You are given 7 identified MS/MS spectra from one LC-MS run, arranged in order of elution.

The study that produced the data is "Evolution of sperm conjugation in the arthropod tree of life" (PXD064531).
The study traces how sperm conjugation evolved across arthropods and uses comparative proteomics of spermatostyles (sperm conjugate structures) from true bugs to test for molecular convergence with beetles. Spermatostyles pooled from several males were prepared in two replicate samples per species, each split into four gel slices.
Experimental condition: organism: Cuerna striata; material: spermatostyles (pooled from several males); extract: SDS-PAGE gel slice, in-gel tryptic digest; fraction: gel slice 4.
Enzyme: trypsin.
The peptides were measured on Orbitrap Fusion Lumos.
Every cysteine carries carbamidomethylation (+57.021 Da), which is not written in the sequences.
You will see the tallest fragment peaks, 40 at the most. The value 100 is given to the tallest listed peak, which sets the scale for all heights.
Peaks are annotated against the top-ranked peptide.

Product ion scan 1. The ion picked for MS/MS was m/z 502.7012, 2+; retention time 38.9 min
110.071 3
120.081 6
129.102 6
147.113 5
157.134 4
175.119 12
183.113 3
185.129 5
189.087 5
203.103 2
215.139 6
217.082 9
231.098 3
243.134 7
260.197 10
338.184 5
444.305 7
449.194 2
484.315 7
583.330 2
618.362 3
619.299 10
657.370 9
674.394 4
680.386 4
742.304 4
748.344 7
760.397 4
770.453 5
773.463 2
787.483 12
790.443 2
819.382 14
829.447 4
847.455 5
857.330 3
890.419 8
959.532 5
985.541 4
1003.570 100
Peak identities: y1 +R = 175.119; y2 +Y = 338.184; y6 = 742.304; y7 +D = 857.330; imm(F) = 120.081
Top candidate: FDDSSDYR
Assignment confidence: 90%
Neutral mass: 1003.388 Da
Further peaks fit a co-eluting peptide: LAAEGINCR, 2+, precursor 502.25. Ions: b2 = 185.129; y3 = 449.194; y5 = 619.299; y6 = 748.344; y7 = 819.382; y8 = 890.419

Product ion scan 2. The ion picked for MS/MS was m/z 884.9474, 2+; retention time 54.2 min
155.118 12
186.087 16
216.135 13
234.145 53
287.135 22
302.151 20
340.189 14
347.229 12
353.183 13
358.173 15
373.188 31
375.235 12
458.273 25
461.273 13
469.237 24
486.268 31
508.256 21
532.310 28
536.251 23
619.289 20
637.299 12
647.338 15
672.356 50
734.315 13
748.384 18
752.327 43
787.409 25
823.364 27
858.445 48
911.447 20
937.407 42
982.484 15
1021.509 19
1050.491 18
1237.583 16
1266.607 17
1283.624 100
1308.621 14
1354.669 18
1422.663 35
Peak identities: y2 +SK = 234.145; y3 +I = 347.229; y4 +N = 461.273; y5 +A = 532.310; y6 +D = 647.338; y7 +T = 748.384; y8 +Y = 911.447; y9 +A = 982.484; y12 +PGF = 1283.624; y13 +A = 1354.669; b5 = 486.268; b8 +PGF = 787.409; b9 +A = 858.445; b10 +Y = 1021.509; b12 +TD = 1237.583; b13 +A = 1308.621; b14 +N = 1422.663; y2-H2O = 216.135; y12-NH3 = 1266.607; b5-NH3 = 469.237; a5 = 458.273; int(GQ) = 186.087; int(TGQ) = 287.135; int(PGF) = 302.151; int(TGQA) = 358.173; int(APGF) = 373.188; int(PGFAY) = 536.251; int(PGFAYT) = 637.299
Top candidate: KTGQAPGFAYTDANISK
Assignment confidence: 99%
Neutral mass: 1767.880 Da

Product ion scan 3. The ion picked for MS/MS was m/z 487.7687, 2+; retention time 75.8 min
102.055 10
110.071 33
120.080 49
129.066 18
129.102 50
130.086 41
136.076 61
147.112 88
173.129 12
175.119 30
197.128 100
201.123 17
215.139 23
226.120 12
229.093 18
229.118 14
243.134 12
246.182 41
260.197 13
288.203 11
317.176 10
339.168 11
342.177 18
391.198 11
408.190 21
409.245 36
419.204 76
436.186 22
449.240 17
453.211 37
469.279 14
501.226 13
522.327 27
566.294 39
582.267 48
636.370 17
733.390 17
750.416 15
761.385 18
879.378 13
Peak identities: y1 +K = 147.112; y2 +V = 246.182; y3 +Y = 409.245; y4 +L = 522.327; y5 +N = 636.370; y6 +N = 750.416; b3 +(pyro)-QIN = 339.168; b4 +N = 453.211; b5 +L = 566.294; y1-H2O = 129.102; y1-NH3 = 130.086; y6-NH3 = 733.390; b4-NH3 = 436.186; a2 = 197.128; int(NN) = 229.093; int(INN) = 342.177; int(NLY) = 391.198; imm(Y) = 136.076
Top candidate: (pyro)-QINNLYVK
Assignment confidence: 99%
Neutral mass: 973.523 Da

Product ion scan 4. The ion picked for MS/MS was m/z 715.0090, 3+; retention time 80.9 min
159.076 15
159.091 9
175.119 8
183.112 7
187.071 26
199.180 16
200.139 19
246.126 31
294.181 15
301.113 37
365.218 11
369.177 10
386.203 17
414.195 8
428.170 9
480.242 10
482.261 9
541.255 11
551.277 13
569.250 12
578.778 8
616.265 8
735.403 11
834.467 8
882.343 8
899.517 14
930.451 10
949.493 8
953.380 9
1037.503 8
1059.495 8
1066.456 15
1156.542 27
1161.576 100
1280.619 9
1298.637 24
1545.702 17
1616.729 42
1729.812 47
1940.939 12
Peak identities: y2 +FK = 294.181; y3 +A = 365.218; y3 2+ = 183.112; y4 +D = 480.242; y5 +A = 551.277; y7 +AL = 735.403; y8 +V = 834.467; y9 +D = 949.493; y11 +PD = 1161.576; y12 +H = 1298.637; y14 +SC = 1545.702; y15 +A = 1616.729; y16 +I = 1729.812; b2 +GE = 187.071; b3 +N = 301.113; b4 +I = 414.195; y12-H2O = 1280.619; a2 = 159.076; a4 = 386.203
Top candidate: GENIIASCHPDDVALADAFK
Assignment confidence: 99%
Neutral mass: 2142.005 Da

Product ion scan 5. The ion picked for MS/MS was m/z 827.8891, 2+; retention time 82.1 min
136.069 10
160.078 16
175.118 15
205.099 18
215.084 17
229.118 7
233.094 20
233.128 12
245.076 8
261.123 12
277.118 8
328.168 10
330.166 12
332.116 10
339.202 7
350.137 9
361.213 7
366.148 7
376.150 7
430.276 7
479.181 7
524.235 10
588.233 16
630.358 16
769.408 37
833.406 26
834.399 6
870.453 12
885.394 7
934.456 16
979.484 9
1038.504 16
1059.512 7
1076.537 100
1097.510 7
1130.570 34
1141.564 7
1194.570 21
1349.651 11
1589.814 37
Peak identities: y3 +DVK = 361.213; y7 = 833.406; y8 +T = 934.456; y9 +Y = 1097.510; y10 +P = 1194.570; b2 +MT = 233.094; y7-CH4SO = 769.408; y8-CH4SO = 870.453; y10-CH4SO = 1130.570; b2-H2O = 215.084; b3-H2O = 328.168; a2 = 205.099; int(TLD) = 330.166; int(DPY) = 376.150; int(PDM(ox)LD) = 588.233
Top candidate: MTLDPYTPDM(ox)LDVK
Assignment confidence: 90%
Neutral mass: 1653.764 Da

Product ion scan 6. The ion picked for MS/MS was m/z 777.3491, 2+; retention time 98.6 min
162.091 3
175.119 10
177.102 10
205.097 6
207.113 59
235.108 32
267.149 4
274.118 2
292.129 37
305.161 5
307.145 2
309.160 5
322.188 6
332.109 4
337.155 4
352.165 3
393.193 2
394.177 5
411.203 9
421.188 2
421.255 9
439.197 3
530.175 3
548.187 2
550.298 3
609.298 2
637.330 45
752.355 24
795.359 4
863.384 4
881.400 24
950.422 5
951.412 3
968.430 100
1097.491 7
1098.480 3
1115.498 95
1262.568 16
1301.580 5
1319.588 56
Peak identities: y1 +R = 175.119; y2 +F = 322.188; y3 +V = 421.255; y4 +E = 550.298; y5 +S = 637.330; y6 +D = 752.355; y7 +E = 881.400; y8 +S = 968.430; y9 +F = 1115.498; y10 +F = 1262.568; y11 +G = 1319.588; b2 +SF = 235.108; b3 +G = 292.129; b4 +F = 439.197; y2-NH3 = 305.161; y7-H2O = 863.384; y8-H2O = 950.422; y8-NH3 = 951.412; y9-H2O = 1097.491; y9-NH3 = 1098.480; y11-H2O = 1301.580; b3-H2O = 274.118; b4-H2O = 421.188; a2 = 207.113; a4 = 411.203; int(FG-CO) = 177.102; int(FG) = 205.097; int(SED) = 332.109; int(FGF) = 352.165
Top candidate: SFGFFSEDSEVFR
Assignment confidence: 99%
Neutral mass: 1552.684 Da

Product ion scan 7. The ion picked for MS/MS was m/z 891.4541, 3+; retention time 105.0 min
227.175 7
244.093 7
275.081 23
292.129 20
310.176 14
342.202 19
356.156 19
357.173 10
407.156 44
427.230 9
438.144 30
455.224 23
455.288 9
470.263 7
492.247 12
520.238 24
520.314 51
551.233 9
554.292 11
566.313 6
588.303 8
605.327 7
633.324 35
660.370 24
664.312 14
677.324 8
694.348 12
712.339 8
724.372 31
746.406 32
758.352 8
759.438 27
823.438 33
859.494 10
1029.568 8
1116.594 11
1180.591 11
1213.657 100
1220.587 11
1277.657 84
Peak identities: y2 +YK = 310.176; y4 +PL = 520.314; y6 +GM(ox) = 724.372; y7 +V = 823.438; y12 = 1277.657; b2 +YQ = 292.129; b3 +D = 407.156; b4 +I = 520.238; b5 +I = 633.324; b6 +L = 746.406; b7 +I = 859.494; y6-CH4SO = 660.370; y7-CH4SO = 759.438; y10-CH4SO = 1029.568; y12-CH4SO = 1213.657; a4 = 492.247; a5 = 605.327; int(II) = 227.175; int(QD) = 244.093; int(CN) = 275.081; int(DII) = 342.202; int(PSGN) = 356.156; int(CNY) = 438.144; int(PSGNV) = 455.224; int(DIIL) = 455.288; int(QDII) = 470.263; int(ICNY) = 551.233; int(PSGNVV) = 554.292
Top candidate: YQDIILICNYVPSGNVVGM(ox)PLYK
Assignment confidence: 99%
Neutral mass: 2671.340 Da